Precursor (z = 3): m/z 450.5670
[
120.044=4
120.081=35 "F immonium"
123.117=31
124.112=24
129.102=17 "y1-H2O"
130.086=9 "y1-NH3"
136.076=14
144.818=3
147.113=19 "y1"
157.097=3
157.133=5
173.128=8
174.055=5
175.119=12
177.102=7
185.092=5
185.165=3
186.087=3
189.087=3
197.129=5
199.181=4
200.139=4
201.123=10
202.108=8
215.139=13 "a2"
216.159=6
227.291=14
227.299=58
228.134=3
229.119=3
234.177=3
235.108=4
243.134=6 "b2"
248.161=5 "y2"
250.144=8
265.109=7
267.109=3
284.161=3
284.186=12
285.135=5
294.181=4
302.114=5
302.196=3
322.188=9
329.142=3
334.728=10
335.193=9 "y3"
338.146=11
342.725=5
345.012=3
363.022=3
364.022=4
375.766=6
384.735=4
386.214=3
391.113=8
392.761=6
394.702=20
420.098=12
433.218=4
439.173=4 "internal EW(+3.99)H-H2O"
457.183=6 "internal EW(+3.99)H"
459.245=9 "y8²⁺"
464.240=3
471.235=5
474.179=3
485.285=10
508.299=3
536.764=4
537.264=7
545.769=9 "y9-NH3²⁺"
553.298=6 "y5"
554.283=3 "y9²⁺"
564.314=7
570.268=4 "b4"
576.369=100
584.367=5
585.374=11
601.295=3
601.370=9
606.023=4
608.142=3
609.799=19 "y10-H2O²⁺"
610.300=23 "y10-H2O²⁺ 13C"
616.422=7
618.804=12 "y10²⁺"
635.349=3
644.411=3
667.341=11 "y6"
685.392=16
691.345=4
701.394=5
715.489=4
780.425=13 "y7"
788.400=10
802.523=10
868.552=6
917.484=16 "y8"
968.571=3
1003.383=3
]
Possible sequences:
1. IEW(+3.99)HLNAFSTK: probable, 90%
Modified residues: oxidation to kynurenine on W3; Elemental formula: C62H92N16O18; Error: +1.2 ppm; Bond coverage: 9 of 10; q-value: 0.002; Protein match: Collagen alpha-1(XIV) chain (COL14A1, Q05707); Position in protein: 208-218; Protein's organism: Homo sapiens

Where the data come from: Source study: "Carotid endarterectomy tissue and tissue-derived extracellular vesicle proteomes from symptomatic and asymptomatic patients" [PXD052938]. The sample originates from Homo sapiens. Protease for the digest: trypsin. Precursors were fragmented using HCD; instrument: Orbitrap Exploris 480.